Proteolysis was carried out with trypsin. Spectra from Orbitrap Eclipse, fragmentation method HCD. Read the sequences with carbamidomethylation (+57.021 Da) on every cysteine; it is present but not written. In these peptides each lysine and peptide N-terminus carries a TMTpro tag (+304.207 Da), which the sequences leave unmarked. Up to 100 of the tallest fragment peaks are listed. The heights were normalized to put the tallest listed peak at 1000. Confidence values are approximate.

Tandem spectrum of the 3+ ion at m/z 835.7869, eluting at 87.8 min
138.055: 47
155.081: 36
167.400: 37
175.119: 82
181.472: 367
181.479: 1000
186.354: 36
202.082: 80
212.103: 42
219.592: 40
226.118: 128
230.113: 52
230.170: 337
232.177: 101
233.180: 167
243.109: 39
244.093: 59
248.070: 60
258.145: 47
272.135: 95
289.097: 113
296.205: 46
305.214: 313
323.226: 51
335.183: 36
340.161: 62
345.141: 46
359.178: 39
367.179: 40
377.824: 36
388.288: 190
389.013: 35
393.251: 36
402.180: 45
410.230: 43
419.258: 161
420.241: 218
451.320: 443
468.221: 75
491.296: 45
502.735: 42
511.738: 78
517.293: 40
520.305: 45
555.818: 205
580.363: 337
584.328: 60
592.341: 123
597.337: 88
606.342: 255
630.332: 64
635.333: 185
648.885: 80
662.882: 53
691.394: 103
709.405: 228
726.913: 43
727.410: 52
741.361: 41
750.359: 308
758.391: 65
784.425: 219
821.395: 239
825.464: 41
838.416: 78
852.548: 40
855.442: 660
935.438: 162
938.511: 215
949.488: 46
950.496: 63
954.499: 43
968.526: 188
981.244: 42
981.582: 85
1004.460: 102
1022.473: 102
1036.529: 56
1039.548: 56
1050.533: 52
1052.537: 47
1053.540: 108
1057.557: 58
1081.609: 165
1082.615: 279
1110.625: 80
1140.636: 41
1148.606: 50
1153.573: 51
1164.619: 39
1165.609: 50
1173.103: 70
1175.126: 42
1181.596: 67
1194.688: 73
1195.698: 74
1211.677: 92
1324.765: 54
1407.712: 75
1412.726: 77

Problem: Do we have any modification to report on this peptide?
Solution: Negative.

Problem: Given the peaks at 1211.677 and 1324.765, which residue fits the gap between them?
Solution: The spacing of 113.088 matches leucine or isoleucine (L/I), whose residue mass is 113.084.

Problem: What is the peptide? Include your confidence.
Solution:
#1 DKEETIQDTQEEK: firm

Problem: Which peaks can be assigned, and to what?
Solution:
305.214,tag ion
345.141,int. QDT
410.230,y4-H2O 2+
420.241,b1
451.320,y1
491.296,b3 2+
555.818,b4 2+
580.363,y2
597.337,b5-H2O 2+
606.342,b5 2+
662.882,b6 2+
691.394,y3-H2O
709.405,y3
726.913,b7 2+
727.410,b7 2+ isotope
784.425,b8 2+
852.548,b2
938.511,y5
954.499,b11-H2O 2+
981.582,b3
1053.540,y6
1110.625,b4
1181.596,y7
1211.677,b5
1324.765,b6

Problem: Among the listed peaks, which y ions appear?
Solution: y1, y2, y3, y5, y6 and y7.

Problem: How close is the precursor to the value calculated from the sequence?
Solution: The calculated m/z equals 835.7882; accordingly, the error equals -1.6 ppm.

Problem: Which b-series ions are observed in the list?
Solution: b1, b2, b3, b4, b5, b6, b7 and b8.

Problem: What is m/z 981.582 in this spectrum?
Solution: m/z 981.582, ion b3, the first 3 residues (DKE), charge 1+.